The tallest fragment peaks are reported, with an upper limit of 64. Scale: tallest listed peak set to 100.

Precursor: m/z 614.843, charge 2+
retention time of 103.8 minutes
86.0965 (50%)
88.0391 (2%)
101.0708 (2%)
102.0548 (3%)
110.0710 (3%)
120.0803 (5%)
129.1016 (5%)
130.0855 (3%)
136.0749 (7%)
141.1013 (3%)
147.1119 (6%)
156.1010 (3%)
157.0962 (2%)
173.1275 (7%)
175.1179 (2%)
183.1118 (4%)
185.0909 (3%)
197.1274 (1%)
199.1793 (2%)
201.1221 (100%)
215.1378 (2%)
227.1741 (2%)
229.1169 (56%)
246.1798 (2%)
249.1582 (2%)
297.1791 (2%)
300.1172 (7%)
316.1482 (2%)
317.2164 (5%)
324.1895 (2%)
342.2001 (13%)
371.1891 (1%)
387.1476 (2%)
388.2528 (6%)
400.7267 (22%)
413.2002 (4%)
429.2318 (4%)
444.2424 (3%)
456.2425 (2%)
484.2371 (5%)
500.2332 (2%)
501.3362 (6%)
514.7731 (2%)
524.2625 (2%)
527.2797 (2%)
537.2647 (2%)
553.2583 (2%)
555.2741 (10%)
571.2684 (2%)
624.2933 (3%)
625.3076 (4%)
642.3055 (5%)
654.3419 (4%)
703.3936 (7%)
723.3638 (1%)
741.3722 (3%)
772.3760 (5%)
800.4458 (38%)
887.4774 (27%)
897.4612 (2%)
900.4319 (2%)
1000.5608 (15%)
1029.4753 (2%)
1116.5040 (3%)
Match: DILSPSDLAAVK (prob. 0.99)
Modified residues: none | Chemical formula: C54H93N13O19 | Monoisotopic mass: 1227.6711 Da | Bonds covered: 9 of 11 | Protein match: Zgc:136872 (LOC115565930, A0A671WMB8) | Protein's organism: Sparus aurata | Observed mass: 1227.671 Da
Peak identities: 147.1119 y1 | 246.1798 y2 | 317.2164 y3 | 388.2528 y4 | 501.3362 y5 | 703.3936 y7 | 800.4458 y8 | 400.7267 y8^2+ | 887.4774 y9 | 444.2424 y9^2+ | 1000.5608 y10 | 229.1169 b2 | 342.2001 b3 | 429.2318 b4 | 129.1016 y1-H2O | 130.0855 y1-NH3 | 324.1895 b3-H2O | 88.0391 a1 | 201.1221 a2 | 157.0962 int SP-CO | 185.0909 int SP | 199.1793 int IL-CO | 227.1741 int IL | 300.1172 int PSD | 316.1482 int SDL | 371.1891 int DLAA | 387.1476 int SPSD | 413.2002 int PSDL | 484.2371 int PSDLA | 555.2741 int PSDLAA | 86.0965 immonium L/I

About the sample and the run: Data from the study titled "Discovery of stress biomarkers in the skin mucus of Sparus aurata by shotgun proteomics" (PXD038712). organism=Sparus aurata. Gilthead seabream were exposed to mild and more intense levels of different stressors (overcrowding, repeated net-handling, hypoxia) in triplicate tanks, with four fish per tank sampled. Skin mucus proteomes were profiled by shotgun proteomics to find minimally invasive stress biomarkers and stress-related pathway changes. Sample details: material: skin mucus; treatment: hypoxia. Enzyme used for proteolysis: trypsin. Analysis was carried out on Q Exactive.